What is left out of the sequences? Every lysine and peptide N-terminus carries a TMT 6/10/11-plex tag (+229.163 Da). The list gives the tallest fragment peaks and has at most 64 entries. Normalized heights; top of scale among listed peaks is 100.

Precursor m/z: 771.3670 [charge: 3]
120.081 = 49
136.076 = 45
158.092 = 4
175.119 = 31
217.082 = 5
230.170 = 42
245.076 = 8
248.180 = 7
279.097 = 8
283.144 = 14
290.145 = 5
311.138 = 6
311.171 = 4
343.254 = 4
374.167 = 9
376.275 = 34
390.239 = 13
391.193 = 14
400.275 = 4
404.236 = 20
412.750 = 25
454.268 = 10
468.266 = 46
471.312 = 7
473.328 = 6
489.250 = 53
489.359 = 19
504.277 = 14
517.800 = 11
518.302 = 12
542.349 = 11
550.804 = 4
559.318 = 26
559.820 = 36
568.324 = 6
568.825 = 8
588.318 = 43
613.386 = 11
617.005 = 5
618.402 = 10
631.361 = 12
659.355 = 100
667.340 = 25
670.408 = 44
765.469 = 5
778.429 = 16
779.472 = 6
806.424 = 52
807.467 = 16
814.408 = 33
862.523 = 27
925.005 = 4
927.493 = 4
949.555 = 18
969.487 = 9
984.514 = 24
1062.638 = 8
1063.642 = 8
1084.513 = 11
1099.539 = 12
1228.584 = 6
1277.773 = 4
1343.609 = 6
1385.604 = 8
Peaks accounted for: [(659.355, "b5+"), (489.250, "b3+"), (806.424, "b6+"), (120.081, "imm. F"), (136.076, "imm. Y"), (588.318, "b4+"), (230.170, "tag ion"), (814.408, "y6+"), (175.119, "y1+"), (667.340, "y5+"), (984.514, "y8+"), (778.429, "a6+"), (391.193, "y3+"), (283.144, "int FY-CO"), (504.277, "y4+"), (631.361, "a5+"), (1099.539, "y9+"), (1084.513, "b8+"), (374.167, "y3-NH3+"), (969.487, "b7+"), (245.076, "int DE"), (279.097, "int YD"), (1385.604, "b11+"), (311.138, "int FY"), (1343.609, "y11+"), (1228.584, "y10+"), (217.082, "int TD"), (290.145, "y2+"), (158.092, "y1-NH3+"), (927.493, "y7+")]
Interpretation: SGDVAFYDEDGLFYITDR, firm
Theoretical neutral mass: 2311.0847 Da | Backbone bonds with an ion: 15 of 17 | Source protein: Luciferin 4-monooxygenase (pdgy, Q9VXZ8) | Position in protein: 476-493 | Precursor neutral mass: 2311.079 Da | Residues the ladder does not order: S1-D3
Likely co-fragmented peptide: GLAAAGHQVTIISPFELK [z=3] - y1+ 376.275, b2+ 400.275, b3+ 471.312, y2+ 489.359, b4+ 542.349, b5+ 613.386, y3+ 618.402, b6+ 670.408, y4+ 765.469, b7+ 807.467, y5+ 862.523, y6+ 949.555, y7+ 1062.638

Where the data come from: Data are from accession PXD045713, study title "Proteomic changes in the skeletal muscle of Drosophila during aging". The sample is from Drosophila melanogaster. Sample conditions: run type: fraction series; strain: w1118; material: thorax (skeletal muscle), male; mixed conditions: age 1 week and 8 weeks; fraction: 7. Enzyme: trypsin. Mass spectrometer Orbitrap Fusion, fragmentation HCD.